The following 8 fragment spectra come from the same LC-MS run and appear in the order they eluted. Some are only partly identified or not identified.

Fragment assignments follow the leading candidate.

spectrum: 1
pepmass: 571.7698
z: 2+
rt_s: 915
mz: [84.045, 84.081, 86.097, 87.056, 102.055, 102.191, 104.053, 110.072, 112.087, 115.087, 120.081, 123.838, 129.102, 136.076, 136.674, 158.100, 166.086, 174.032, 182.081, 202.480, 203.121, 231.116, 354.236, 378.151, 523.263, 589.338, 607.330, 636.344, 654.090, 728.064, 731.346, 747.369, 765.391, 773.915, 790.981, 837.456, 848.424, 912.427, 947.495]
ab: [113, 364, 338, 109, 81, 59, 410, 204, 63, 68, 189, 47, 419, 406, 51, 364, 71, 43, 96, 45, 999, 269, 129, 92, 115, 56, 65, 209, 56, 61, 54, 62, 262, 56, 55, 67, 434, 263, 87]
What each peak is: 182.081 (y1 +Y); 523.263 (y4 +RNA); 636.344 (y5 +I); 765.391 (y6 +E); 912.427 (y7 +M(+15.99)); 231.116 (b2 +MV); 378.151 (b3 +M(+15.99)); 747.369 (y6-H2O); 848.424 (y7-CH4SO); 947.495 (y8-CH4SO); 203.121 (a2); 84.045 (Imm-E-H2O); 86.097 (Imm-L/I); 87.056 (Imm-N); 102.055 (Imm-E); 104.053 (Imm-M); 112.087 (Imm-R-NH3); 136.076 (Imm-Y)
Top candidate: MVM(+15.99)EIRNAY (0.99)
PTMs: oxidation on M3
Elemental formula: C48H79N13O15S2
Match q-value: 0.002
Protein match: Proteasome activator complex subunit 1 (PSME1, Q06323)

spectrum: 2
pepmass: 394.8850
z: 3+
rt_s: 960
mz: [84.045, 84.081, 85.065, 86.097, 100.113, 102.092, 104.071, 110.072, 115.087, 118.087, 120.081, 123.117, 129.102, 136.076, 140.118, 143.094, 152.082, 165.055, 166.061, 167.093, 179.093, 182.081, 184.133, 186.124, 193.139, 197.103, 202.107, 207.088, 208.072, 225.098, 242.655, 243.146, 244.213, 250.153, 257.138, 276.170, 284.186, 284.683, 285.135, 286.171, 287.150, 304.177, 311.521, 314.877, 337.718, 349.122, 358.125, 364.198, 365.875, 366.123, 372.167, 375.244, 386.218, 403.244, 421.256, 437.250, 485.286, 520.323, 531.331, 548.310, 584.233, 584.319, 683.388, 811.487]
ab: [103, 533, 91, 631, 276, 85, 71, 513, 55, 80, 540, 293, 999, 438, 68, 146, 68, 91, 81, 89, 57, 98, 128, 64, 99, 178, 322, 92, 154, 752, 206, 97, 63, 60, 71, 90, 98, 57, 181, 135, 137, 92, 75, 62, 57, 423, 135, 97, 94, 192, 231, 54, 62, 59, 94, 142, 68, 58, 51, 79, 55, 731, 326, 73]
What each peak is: 182.081 (y1 +Y); 437.250 (y3 +RV); 584.319 (y4 +F); 683.388 (y5 +V); 811.487 (y6 +K); 548.310 (y8^2 +HF); 365.875 (y8^3); 225.098 (b2 +SH); 372.167 (b3 +F); 207.088 (b2-H2O); 197.103 (a2); 403.244 (int. VFR); 84.081 (Imm-K-NH3); 110.072 (Imm-H); 120.081 (Imm-F); 136.076 (Imm-Y)
Top candidate: SHFKVFRVY (0.99)
PTMs: none
Elemental formula: C58H83N15O12
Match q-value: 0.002
Protein match: Ubiquitin carboxyl-terminal hydrolase 47 (USP47, Q96K76)

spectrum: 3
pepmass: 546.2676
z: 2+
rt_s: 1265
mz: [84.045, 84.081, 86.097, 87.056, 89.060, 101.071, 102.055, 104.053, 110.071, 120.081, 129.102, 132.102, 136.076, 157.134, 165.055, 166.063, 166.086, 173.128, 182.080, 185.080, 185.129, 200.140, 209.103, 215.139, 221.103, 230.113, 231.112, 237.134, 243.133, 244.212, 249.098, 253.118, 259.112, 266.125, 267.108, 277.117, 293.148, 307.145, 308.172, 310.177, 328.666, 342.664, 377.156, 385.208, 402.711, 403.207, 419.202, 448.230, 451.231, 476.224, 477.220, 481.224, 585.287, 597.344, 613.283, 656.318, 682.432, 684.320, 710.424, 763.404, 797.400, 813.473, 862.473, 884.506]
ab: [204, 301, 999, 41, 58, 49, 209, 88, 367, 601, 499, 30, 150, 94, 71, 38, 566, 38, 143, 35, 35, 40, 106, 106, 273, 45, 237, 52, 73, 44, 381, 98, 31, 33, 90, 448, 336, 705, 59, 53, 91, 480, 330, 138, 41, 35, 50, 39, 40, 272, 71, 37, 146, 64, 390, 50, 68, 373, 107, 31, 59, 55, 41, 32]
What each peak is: 166.086 (y1 +F); 249.098 (b2 +(-17.03)-QH); 377.156 (b3 +Q); 476.224 (b4 +V); 613.283 (b5 +H); 307.145 (b5^2); 684.320 (b6 +A); 342.664 (b6^2); 797.400 (b7 +I); 277.117 (y2-H2O); 84.045 (a1); 221.103 (a2); 448.230 (a4); 585.287 (a5); 157.134 (int. AI-CO); 185.129 (int. AI); 209.103 (int. HA); 215.139 (int. IE-CO); 237.134 (int. VH); 243.133 (int. IE); 266.125 (int. HQ); 308.172 (int. VHA); 451.231 (int. HAIE); 86.097 (Imm-L/I); 101.071 (Imm-Q); 102.055 (Imm-E); 110.071 (Imm-H); 120.081 (Imm-F)
Top candidate: (-17.03)-QHQVHAIEF (0.99)
PTMs: cyclisation to pyroglutamate on the N-terminus
Elemental formula: C50H70N14O14
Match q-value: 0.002
Protein match: E3 ubiquitin-protein ligase TRIM23 (TRIM23, P36406)

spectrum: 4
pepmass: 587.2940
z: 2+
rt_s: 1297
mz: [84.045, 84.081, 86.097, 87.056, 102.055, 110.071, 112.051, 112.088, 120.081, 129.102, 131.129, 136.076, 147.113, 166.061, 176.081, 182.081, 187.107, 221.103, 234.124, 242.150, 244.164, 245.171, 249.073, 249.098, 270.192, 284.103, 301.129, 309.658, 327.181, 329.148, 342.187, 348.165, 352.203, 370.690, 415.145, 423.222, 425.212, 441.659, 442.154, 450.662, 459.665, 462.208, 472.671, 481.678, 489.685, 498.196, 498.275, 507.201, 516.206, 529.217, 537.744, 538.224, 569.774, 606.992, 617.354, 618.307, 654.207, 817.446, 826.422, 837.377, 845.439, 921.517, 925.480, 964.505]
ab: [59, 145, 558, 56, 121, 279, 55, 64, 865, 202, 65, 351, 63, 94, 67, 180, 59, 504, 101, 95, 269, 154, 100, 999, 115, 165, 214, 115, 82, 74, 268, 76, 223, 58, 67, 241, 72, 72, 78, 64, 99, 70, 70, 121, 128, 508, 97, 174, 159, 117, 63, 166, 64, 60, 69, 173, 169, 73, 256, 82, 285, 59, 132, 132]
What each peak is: 182.081 (y1 +Y); 329.148 (y2 +F); 826.422 (y6); 925.480 (y7 +V); 249.098 (b2 +(-17.03)-QH); 348.165 (b3 +V); 462.208 (b4 +N); 618.307 (b5 +R); 309.658 (b5^2); 845.439 (b7 +IN); 423.222 (b7^2); 84.045 (a1); 221.103 (a2); 817.446 (a7); 270.192 (int. RI); 498.275 (int. NRIN); 86.097 (Imm-L/I); 87.056 (Imm-N); 110.071 (Imm-H); 112.088 (Imm-R-NH3); 120.081 (Imm-F); 136.076 (Imm-Y)
Top candidate: (-17.03)-QHVNRINFY (0.99)
PTMs: cyclisation to pyroglutamate on the N-terminus
Elemental formula: C54H76N16O14
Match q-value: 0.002
Protein match: Nucleolar and spindle-associated protein 1 (NUSAP1, Q9BXS6)

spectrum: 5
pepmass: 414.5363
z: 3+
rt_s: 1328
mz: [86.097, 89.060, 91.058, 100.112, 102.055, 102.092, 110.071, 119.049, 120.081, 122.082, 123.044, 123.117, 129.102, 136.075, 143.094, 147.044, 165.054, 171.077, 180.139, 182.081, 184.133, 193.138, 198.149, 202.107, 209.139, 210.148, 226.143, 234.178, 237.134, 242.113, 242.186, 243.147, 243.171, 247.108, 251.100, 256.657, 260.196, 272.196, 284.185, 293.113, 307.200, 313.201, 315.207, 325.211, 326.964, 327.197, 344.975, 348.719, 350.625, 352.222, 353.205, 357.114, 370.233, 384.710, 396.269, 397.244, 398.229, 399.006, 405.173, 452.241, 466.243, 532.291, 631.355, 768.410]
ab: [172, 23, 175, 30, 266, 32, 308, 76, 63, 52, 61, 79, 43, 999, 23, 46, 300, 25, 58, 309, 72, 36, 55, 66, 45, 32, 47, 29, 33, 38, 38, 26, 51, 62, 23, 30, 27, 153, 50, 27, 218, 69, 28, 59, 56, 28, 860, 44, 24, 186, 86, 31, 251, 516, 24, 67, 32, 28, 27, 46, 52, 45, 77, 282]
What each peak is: 182.081 (y1 +Y); 237.134 (b2 +HV); 327.197 (b5^2 +RFI); 768.410 (b6 +D); 384.710 (b6^2); 466.243 (b7^2 +Y); 293.113 (y2-H2O); 209.139 (a2); 86.097 (Imm-L/I); 102.055 (Imm-E); 110.071 (Imm-H); 120.081 (Imm-F); 136.075 (Imm-Y)
Top candidate: HVRFIDYEY (0.99)
PTMs: none
Elemental formula: C59H80N14O16
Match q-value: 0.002
Protein match: Ethanolamine kinase 2 (ETNK2, Q9NVF9)

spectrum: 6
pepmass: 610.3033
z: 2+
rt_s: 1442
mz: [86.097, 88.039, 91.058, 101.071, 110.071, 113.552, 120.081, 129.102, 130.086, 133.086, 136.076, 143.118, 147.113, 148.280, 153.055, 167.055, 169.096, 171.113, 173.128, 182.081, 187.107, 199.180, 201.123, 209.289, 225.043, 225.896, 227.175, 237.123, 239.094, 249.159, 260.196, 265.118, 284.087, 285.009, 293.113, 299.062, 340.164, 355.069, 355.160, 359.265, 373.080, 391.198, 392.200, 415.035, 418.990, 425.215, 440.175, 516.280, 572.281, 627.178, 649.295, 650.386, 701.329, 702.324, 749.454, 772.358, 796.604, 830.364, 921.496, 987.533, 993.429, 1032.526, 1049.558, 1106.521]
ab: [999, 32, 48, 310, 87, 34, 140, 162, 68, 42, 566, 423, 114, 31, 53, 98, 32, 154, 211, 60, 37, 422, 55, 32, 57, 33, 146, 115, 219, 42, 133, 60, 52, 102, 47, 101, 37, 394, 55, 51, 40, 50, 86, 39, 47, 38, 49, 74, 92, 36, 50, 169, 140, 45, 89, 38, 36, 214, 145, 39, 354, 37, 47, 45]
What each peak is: 182.081 (y1 +Y); 572.281 (y4 +ARY); 701.329 (y5 +E); 830.364 (y6 +E); 993.429 (y7 +Y); 1106.521 (y8 +L); 227.175 (b2 +LL); 199.180 (a2); 86.097 (Imm-L/I); 136.076 (Imm-Y)
Top candidate: LLYEEARYY (0.99)
PTMs: none
Elemental formula: C58H82N12O17
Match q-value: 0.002
Protein match: BTB/POZ domain-containing protein KCTD15 (KCTD15, Q96SI1)

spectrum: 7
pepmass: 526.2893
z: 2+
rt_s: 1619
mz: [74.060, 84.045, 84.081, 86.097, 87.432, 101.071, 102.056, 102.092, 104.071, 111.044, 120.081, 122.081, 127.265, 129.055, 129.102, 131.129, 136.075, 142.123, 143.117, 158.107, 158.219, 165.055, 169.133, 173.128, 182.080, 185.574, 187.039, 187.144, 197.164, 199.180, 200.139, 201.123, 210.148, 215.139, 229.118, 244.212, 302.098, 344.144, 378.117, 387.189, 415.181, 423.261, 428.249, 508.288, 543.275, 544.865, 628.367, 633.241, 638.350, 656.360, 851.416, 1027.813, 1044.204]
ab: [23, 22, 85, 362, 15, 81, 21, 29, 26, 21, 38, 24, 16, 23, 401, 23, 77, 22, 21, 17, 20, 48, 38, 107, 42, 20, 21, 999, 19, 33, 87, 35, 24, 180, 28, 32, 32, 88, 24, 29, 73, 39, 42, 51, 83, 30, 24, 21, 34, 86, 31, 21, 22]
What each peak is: no assignments
Top candidate: no confident match

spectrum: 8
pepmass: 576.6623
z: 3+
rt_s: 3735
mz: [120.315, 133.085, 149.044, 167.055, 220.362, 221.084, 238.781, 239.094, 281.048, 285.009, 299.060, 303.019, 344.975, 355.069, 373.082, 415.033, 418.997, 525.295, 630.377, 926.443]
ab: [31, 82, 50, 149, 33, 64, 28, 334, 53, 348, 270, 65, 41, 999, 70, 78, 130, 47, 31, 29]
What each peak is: no assignments
Top candidate: unidentified

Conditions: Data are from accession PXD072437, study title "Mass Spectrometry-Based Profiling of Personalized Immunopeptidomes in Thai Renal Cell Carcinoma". Source species: Homo sapiens. The sample: material: kidney tumour tissue; clinical group: renal cell carcinoma; extract: HLA class I immunopeptides (W6/32 immunoprecipitation); fraction: 3. Protease digestion: not performed. Measured on Q Exactive HF.